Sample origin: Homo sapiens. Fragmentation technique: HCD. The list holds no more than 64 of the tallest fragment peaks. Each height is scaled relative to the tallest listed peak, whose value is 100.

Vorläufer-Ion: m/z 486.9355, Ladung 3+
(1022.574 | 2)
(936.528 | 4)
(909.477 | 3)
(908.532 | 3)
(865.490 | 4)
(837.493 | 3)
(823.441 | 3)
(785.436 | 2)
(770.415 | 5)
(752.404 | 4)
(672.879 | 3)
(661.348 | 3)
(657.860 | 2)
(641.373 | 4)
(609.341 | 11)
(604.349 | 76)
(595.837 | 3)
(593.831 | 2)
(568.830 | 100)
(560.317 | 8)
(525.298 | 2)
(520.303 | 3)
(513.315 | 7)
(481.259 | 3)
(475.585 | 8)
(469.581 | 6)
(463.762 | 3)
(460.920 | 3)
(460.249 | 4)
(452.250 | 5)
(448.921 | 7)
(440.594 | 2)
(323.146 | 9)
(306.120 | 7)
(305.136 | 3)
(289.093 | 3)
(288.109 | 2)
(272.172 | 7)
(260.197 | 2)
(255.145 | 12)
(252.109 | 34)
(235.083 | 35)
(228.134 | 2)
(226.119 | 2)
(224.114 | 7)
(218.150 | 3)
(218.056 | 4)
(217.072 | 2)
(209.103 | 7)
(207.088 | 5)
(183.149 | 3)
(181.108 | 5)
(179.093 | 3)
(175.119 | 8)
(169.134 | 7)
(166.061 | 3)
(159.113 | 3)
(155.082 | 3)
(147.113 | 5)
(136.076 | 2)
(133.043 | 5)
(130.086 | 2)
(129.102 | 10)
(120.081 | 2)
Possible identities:
1. NHAPLREQGAIPR [0.99]
Formula: C62H103N23O18
Precursor error: -0.3 ppm
Intensity explained: 71%
Protein's organism: Homo sapiens
Residues whose order the peaks leave open: G9-I11
Assigned peaks: 175.12 (y1), 181.11 (int(HA-CO)), 209.10 (int(HA)), 224.11 (a2), 235.08 (b2-NH3), 252.11 (b2), 255.15 (y2-NH3), 272.17 (y2), 305.14 (b3-H2O), 306.12 (b3-NH3), 323.15 (b3), 448.92 (y12 3+), 463.76 (y8 2+), 481.26 (precursor-NH3 3+), 513.32 (y5), 520.30 (y9 2+), 560.32 (y10-NH3 2+), 568.83 (y10 2+), 595.84 (y11-NH3 2+), 604.35 (y11 2+), 641.37 (y6), 672.88 (y12 2+), 752.40 (y7-H2O), 770.42 (y7), 1022.57 (y9-NH3)